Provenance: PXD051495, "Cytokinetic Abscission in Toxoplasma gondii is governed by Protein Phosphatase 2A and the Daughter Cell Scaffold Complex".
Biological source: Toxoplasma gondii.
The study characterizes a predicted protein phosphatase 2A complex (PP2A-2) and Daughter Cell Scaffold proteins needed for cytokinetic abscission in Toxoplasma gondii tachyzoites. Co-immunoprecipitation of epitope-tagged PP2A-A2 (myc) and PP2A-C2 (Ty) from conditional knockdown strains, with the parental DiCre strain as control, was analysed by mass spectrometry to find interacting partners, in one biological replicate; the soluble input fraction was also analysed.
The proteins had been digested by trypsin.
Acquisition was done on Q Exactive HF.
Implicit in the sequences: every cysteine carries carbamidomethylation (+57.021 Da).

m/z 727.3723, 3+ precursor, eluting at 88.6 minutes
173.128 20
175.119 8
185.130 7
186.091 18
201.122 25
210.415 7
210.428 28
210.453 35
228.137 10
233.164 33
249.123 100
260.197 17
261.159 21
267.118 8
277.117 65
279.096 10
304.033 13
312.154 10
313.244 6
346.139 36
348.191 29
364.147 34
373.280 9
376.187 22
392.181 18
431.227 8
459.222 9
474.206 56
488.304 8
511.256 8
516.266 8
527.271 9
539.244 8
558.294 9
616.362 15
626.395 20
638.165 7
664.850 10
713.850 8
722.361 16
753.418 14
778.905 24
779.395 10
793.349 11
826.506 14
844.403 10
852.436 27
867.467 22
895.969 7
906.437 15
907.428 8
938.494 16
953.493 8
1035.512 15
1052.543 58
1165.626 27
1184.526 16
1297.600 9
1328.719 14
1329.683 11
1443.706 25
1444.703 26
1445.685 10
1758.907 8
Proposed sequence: FESLFIDYINANHQDILK [99%]
Mods: none | Chemical formula: C101H150N24O30 | Error: +0.0 ppm | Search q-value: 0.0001 | Neutral mass: 2179.095 Da
Annotation: [(260.197, "y2"), (373.280, "y3"), (488.304, "y4"), (616.362, "y5"), (753.418, "y6"), (867.467, "y7"), (938.494, "y8"), (1052.543, "y9"), (1165.626, "y10"), (664.850, "y11^2"), (1443.706, "y12"), (722.361, "y12^2"), (778.905, "y13^2"), (852.436, "y14^2"), (277.117, "b2"), (364.147, "b3"), (1035.512, "y9-17"), (713.850, "y12-17^2"), (346.139, "b3-18"), (459.222, "b4-18"), (249.123, "a2"), (173.128, "int SL-28"), (201.122, "int SL"), (233.164, "int LF-28"), (261.159, "int LF"), (279.096, "int DY"), (348.191, "int SLF"), (376.187, "int FID"), (392.181, "int IDY"), (539.244, "int FIDY"), (1444.703, "y12 isotope")]